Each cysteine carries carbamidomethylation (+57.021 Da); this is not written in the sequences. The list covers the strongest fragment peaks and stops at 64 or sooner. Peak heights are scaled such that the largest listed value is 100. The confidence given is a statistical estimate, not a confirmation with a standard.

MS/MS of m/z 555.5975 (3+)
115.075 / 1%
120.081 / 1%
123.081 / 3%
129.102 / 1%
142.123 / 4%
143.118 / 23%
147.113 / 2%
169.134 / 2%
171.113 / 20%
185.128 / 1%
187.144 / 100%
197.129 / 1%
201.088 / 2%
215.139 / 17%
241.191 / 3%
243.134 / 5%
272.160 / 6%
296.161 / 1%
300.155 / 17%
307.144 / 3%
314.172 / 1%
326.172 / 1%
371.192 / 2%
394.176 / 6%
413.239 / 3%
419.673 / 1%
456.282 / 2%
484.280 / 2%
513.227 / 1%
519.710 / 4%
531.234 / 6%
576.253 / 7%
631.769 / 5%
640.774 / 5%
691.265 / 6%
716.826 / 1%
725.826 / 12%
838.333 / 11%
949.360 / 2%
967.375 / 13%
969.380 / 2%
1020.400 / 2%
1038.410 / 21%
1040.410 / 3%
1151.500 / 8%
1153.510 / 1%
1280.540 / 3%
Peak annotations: {"120.08": "immonium F", "129.10": "y1-18", "143.12": "internal IG-28", "147.11": "y1", "171.11": "internal IG", "185.13": "internal LA", "187.14": "a2", "197.13": "b2-18", "201.09": "internal AE", "215.14": "b2", "243.13": "internal LE", "272.16": "b3", "296.16": "internal ELA-18", "300.16": "internal GLE", "307.14": "y2", "314.17": "internal ELA", "394.18": "y3", "413.24": "internal IGLE", "419.67": "y6^2", "513.23": "y4-18", "519.71": "y8^2", "531.23": "y4", "576.25": "y9^2", "631.77": "y10-18^2", "640.77": "y10^2", "691.27": "y5", "716.83": "y12-18^2", "725.83": "y12^2", "838.33": "y6", "949.36": "y7-18", "967.38": "y7", "1020.40": "y8-18", "1038.41": "y8", "1151.50": "y9", "1280.54": "y10"}
Best candidate: TIGLELAEFCHSCK - 99%
PTMs: only the fixed ones
Theoretical neutral mass: 1663.7698 Da
Precursor mass error: +0.5 ppm
Matched intensity: 93%
Backbone bonds with an ion: 12 of 13
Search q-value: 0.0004
Neutral mass: 1663.771 Da

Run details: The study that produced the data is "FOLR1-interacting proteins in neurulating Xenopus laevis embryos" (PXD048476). Sample organism: Xenopus laevis. Proteins were proteolysed with trypsin. MS used: Q Exactive.